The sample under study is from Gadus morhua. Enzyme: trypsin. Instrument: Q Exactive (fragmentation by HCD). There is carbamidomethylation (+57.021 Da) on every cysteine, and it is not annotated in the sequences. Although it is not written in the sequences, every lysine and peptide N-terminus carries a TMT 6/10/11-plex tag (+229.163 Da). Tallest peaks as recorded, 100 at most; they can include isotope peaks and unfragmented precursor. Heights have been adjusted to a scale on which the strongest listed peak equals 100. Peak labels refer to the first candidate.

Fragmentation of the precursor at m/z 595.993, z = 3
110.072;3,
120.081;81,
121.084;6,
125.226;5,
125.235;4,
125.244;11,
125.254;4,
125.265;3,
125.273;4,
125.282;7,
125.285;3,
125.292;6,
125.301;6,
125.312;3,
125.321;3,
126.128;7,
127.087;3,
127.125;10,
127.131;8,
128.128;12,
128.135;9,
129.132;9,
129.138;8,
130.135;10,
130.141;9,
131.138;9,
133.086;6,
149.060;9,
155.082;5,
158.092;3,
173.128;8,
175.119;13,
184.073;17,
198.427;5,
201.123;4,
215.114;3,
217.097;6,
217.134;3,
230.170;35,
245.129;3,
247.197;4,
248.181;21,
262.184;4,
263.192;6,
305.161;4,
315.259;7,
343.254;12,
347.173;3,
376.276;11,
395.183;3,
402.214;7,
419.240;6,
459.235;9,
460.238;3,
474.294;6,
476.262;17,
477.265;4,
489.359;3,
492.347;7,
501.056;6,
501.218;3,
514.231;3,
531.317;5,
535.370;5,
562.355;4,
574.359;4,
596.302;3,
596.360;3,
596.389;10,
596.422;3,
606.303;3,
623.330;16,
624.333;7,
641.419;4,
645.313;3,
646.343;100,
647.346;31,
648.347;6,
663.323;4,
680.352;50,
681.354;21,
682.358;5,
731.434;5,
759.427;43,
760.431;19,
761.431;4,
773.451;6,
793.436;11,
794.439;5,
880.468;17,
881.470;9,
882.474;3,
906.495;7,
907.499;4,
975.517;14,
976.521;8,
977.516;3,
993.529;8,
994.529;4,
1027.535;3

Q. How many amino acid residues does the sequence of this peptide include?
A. A total of 14 residues.

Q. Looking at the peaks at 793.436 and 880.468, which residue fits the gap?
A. A difference of 87.032 is observed; it matches serine (S), residue mass 87.032.

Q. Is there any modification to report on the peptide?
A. None.

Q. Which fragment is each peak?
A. 175.12 y(1) | 419.24 y(3) | 476.26 y(4) | 623.33 y(5) | 680.35 y(6) | 793.44 y(7) | 880.47 y(8) | 1027.54 y(9) | 343.25 b(1) | 474.29 b(2) | 531.32 b(3) | 646.34 b(4) | 759.43 b(5) | 906.50 b(6) | 993.53 b(7) | 158.09 y(1)-NH3 | 305.16 y(2)-NH3 | 402.21 y(3)-NH3 | 459.24 y(4)-NH3 | 606.30 y(5)-NH3 | 663.32 y(6)-NH3 | 975.52 b(7)-H2O | 315.26 a(1) | 731.43 a(5) | 127.09 internal GP-CO | 155.08 internal GP | 173.13 internal SL-CO | 201.12 internal SL | 217.13 internal PF-CO | 245.13 internal PF | 120.08 F immonium | 230.17 whole tag | 126.13 reporter | 127.13 reporter | 127.13 reporter | 128.13 reporter | 128.14 reporter | 129.13 reporter | 129.14 reporter | 130.14 reporter | 130.14 reporter | 131.14 reporter | 121.08 F immonium M+1 | 460.24 y(4)-NH3 M+1 | 477.27 y(4) M+1 | 624.33 y(5) M+1 | 647.35 b(4) M+1 | 648.35 b(4) M+2 | 681.35 y(6) M+1 | 682.36 y(6) M+2 | 760.43 b(5) M+1 | 761.43 b(5) M+2 | 794.44 y(7) M+1 | 881.47 y(8) M+1 | 882.47 y(8) M+2 | 907.50 b(6) M+1 | 976.52 b(7)-H2O M+1 | 977.52 b(7)-H2O M+2 | 994.53 b(7) M+1

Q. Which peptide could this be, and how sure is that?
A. IMGDIFSLGFGPFR (0.99)

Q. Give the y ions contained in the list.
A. y1, y3, y4, y5, y6, y7, y8 and y9.

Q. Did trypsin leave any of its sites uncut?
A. No, none.